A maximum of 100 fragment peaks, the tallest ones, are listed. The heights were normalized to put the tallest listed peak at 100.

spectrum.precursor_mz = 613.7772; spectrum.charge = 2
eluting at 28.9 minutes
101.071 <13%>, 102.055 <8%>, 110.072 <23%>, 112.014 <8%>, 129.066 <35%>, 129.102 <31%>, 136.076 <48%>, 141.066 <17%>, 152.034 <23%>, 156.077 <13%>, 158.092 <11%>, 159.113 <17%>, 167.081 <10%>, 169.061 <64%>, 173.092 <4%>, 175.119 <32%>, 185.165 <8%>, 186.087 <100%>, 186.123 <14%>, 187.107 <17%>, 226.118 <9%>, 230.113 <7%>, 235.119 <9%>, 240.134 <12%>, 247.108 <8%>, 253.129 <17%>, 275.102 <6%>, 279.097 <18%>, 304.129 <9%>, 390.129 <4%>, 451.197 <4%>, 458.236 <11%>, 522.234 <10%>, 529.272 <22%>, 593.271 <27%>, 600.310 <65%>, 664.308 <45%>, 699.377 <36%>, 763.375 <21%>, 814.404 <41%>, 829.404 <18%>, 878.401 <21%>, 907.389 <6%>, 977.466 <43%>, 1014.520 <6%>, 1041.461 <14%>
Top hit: GQYDVAAAM(ox)ER
Match probability: 99%
Calculated monoisotopic mass: 1225.5397 Da | Precursor error: +0.1 ppm | Explained intensity: 66% | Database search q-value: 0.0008 | Organism: Synechococcus elongatus | Observed mass: 1225.540 Da | Residues the ladder does not order: G1-Q2, M9-E10
Fragment matches:
186.087,b2
600.310,y6-CH4SO
169.061,b2-NH3
136.076,imm Y
664.308,y6
977.466,y9-CH4SO
814.404,y8-CH4SO
699.377,y7-CH4SO
175.119,y1
593.271,y5
529.272,y5-CH4SO
878.401,y8
763.375,y7
279.097,internal-YD
1041.461,y9
101.071,imm Q
458.236,y4-CH4SO
158.092,a2
522.234,y4
102.055,imm E
451.197,y3

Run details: This sample is of Synechococcus elongatus PCC 7942 = FACHB-805 origin. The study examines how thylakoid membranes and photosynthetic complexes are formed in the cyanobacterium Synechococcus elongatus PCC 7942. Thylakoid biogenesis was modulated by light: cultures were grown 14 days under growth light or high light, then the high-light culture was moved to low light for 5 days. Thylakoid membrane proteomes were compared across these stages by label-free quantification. Experimental condition: strain: PCC 7942; material: isolated thylakoid membranes; genotype: wild type; medium: BG11; treatment: growth light (40 µmol photons m-2 s-1); time: 14 days. Protease used: trypsin. Data were collected on Q Exactive.